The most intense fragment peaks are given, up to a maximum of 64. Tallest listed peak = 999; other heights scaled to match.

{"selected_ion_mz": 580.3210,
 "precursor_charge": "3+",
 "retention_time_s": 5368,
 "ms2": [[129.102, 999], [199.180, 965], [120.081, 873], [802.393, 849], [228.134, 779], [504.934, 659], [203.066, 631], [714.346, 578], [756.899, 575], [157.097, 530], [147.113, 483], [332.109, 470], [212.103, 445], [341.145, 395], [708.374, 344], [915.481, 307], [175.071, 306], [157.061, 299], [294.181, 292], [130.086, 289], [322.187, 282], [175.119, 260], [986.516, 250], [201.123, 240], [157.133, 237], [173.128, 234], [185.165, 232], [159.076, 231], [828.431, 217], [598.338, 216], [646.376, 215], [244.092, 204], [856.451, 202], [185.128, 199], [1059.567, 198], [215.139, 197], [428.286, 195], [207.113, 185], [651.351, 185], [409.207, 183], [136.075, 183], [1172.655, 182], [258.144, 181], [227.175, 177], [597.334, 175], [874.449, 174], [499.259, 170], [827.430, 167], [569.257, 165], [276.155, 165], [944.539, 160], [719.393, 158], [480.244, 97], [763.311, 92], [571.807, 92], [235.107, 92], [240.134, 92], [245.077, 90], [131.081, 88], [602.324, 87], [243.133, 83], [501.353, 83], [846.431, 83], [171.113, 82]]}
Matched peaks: 147.113 -> y1 +K | 276.155 -> y2 +E | 646.376 -> y5 +KLE | 944.539 -> y8 +GLQ | 1059.567 -> y9 +D | 1172.655 -> y10 +I | 651.351 -> y11(2+) +E | 708.374 -> y12(2+) +N | 756.899 -> y13(2+) +P | 504.934 -> y13(3+) | 227.175 -> b2 +LL | 129.102 -> y1-H2O | 130.086 -> y1-NH3 | 258.144 -> y2-H2O | 199.180 -> a2 | 341.145 -> internal PNE | 569.257 -> internal PNEID
Candidate sequences:
  LLPNEIDGLQKLEEK (secure)
Modified residues: none; Molecular formula: C77H131N19O26; Calculated mass: 1737.9513 Da; Matched intensity: 34%; Cleavages seen: 9 of 14; Cleavage: one end was not made by the enzyme; Stretches of unproven order: G8-Q10, K11-E13

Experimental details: Organism(s): Homo sapiens. Proteolysis: trypsin. Instrument: Q Exactive (fragmentation by HCD).